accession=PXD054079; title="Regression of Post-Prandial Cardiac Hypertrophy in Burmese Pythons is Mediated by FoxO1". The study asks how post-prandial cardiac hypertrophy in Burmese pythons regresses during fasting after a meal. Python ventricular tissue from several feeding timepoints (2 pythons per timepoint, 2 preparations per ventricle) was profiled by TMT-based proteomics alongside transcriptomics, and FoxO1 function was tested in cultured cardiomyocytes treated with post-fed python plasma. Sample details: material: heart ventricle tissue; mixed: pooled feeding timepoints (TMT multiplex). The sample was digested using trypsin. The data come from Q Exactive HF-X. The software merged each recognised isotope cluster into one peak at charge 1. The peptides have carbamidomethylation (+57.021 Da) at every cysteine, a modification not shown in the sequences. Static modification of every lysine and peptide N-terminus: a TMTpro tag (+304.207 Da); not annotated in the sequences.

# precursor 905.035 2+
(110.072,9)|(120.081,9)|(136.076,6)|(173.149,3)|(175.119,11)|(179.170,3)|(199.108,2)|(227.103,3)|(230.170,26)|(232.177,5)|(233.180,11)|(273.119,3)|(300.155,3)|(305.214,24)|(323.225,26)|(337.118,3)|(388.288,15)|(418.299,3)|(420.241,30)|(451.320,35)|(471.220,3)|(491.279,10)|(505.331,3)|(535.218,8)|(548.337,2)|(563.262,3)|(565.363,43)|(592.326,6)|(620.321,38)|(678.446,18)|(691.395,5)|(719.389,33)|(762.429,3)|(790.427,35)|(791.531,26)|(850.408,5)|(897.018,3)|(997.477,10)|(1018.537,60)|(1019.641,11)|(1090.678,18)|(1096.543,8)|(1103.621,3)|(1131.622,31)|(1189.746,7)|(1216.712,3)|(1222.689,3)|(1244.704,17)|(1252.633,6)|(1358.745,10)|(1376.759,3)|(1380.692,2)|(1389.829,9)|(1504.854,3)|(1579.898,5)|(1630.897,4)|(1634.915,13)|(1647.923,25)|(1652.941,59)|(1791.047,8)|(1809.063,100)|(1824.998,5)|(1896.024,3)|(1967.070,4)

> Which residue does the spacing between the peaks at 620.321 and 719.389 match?
The residue mass of valine (V) is 99.068, which matches the gap of 99.068.

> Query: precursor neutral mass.
Result 1808.055 Da; calc: (m/z − 1.00728) × 2.

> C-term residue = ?
Lysine, written K.

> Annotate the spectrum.
451.320 is y1, 565.363 is y2, 678.446 is y3, 791.531 is y4, 1019.641 is y6, 1090.678 is y7, 1189.746 is y8, 1389.829 is y10, 420.241 is b1, 491.279 is b2, 620.321 is b3, 719.389 is b4, 790.427 is b5, 1018.537 is b7, 1131.622 is b8, 1244.704 is b9, 1358.745 is b10, 548.337 is y2-17, 592.326 is a3, 691.395 is a4, 762.429 is a5, 1103.621 is a8, 1216.712 is a9, 1809.063 is p, 300.155 is internal-AEV, 305.214 is intact tag

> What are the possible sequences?
  DAEVALDLINK [99%]

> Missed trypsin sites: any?
None present.

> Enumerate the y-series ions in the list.
y1, y2, y3, y4, y6, y7, y8 and y10.

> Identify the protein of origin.
Histidine-rich glycoprotein (LOC112542593, A0A9F5JE70), residues 37 to 47.

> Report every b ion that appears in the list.
b1, b2, b3, b4, b5, b7, b8, b9 and b10.